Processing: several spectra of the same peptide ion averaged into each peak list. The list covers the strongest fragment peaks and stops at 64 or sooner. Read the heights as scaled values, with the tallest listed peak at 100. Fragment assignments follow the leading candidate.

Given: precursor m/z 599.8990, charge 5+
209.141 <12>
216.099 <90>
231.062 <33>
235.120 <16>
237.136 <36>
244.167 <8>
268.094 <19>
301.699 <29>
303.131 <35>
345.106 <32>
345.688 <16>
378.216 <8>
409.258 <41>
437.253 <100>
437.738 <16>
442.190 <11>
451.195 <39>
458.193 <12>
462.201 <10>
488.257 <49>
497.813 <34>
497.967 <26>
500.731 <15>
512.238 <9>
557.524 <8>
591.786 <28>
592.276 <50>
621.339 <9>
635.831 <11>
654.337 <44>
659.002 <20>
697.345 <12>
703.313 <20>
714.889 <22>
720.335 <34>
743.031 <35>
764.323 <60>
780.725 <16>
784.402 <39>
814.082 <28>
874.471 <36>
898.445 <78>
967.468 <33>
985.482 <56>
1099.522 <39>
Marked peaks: 345.69: y5++, 488.26: y8++, 659.00: y16+++, 697.35: y17+++, 743.03: y18+++, 780.73: y19+++, 231.06: b2, 345.11: b3, 458.19: b4
Candidates, best first:
#1 DDNLVVLHDHYLDRVTDVADRFPDR (0.90)
Theoretical neutral mass: 2994.4584 Da
Matched intensity: 16%
Taxon: Escherichia coli
Residues whose order the peaks leave open: H10-D17, V18-D20, R21-R25

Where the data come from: Taxonomy: Escherichia coli. MS/MS fragmentation: HCD.